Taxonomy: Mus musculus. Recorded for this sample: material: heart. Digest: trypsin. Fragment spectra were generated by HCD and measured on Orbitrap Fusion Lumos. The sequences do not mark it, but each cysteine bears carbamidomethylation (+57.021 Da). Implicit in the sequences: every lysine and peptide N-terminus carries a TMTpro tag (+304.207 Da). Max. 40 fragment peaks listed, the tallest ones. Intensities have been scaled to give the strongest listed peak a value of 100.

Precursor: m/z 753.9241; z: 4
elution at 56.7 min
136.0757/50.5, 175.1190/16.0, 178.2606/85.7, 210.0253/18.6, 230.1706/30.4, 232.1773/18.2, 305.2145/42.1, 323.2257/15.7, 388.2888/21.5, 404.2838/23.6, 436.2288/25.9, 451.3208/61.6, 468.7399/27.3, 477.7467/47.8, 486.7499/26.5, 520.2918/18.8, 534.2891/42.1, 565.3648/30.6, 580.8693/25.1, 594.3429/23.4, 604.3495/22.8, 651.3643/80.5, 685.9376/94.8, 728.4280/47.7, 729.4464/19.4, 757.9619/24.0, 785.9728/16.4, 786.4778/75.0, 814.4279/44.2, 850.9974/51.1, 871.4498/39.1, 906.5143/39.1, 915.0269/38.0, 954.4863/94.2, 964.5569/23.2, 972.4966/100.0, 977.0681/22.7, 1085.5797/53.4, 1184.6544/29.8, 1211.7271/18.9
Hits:
1) TSTGYGTLVQEGGSPIKYNK - very high, 99%
Mods: only the fixed ones | Calculated monoisotopic mass: 3011.6749 Da | Cleavages seen: 16 of 19 | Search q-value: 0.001 | Taxon: Mus musculus | Order taken from the database: T1-T3, P15-I16
Matched peaks: 451.32 = y1, 565.36 = y2, 728.43 = y3, 580.87 = y4++, 685.94 = y6++, 729.45 = y7++, 757.96 = y8++, 786.48 = y9++, 851.00 = y10++, 915.03 = y11++, 964.56 = y12++, 594.34 = b3, 651.36 = b4, 814.43 = b5, 871.45 = b6, 972.50 = b7, 1085.58 = b8, 1184.65 = b9, 906.51 = y11-NH3++, 954.49 = b7-H2O, 136.08 = imm(Y), 305.21 = tag ion